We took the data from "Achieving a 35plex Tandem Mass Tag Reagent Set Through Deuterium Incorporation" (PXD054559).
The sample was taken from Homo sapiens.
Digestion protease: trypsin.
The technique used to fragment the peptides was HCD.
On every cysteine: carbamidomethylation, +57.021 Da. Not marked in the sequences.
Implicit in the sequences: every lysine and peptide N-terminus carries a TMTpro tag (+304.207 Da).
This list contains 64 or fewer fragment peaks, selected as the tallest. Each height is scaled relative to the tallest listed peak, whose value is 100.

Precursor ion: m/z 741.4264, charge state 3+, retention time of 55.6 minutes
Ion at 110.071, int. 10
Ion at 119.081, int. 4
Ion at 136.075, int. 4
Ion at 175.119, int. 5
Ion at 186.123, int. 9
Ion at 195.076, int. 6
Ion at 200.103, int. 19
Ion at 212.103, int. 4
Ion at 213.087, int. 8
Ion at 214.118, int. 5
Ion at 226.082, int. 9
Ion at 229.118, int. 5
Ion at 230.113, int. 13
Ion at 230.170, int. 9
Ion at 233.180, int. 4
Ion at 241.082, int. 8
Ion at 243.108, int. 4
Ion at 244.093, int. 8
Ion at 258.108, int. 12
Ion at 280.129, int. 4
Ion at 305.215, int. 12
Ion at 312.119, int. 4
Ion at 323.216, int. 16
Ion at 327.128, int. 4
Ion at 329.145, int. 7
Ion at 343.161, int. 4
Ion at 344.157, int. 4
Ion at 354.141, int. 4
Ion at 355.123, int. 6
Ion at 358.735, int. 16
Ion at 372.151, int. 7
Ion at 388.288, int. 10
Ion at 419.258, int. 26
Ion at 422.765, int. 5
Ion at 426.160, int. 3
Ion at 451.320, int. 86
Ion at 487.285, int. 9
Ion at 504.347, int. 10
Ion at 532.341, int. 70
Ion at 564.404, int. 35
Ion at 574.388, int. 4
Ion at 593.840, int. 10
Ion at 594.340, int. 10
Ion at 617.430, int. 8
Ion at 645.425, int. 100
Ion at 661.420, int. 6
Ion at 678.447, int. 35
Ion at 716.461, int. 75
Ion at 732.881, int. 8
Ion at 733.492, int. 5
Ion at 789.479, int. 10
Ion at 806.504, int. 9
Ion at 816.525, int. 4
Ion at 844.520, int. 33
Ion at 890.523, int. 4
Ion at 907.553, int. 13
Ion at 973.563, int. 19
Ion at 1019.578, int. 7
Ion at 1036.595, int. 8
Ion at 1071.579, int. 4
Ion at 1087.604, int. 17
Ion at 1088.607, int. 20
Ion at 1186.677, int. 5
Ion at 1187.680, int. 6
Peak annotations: int NV-CO (186.123); int AQ (200.103); int TQ-H2O (212.103); int NV (214.118); int EN-H2O (226.082); int VE (229.118); int TQ (230.113); int QN (243.108); int EN (244.093); int QE (258.108); cleaved tag (305.215); int AQE (329.145); int ENV (343.161); int TQN (344.157); int QEN-H2O (354.141); int QEN (372.151); b1 (419.258); y1 (451.320); a2 (504.347); b2 (532.341); y2 (564.404); a3 (617.430); b3 (645.425); y3-NH3 (661.420); y3 (678.447); b4 (716.461); y4-NH3 (789.479); y4 (806.504); a5 (816.525); b5 (844.520); y5-NH3 (890.523); y5 (907.553); b6 (973.563); y6-NH3 (1019.578); y6 (1036.595); b7 (1087.604); b7 isotope (1088.607); b8 (1186.677); b8 isotope (1187.680)
Ranking:
1. NLLAQENVETQNLK	0.99
PTMs: only the fixed ones | Formula: C84[13C]14H166N22[15N]4O31 | Calculated mass: 2221.2563 Da | Error: +0.5 ppm | Share of listed intensity explained: 81% | Bond coverage: 13 of 13 | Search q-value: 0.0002 | Measured neutral mass: 2221.257 Da | Residues whose order the peaks leave open: none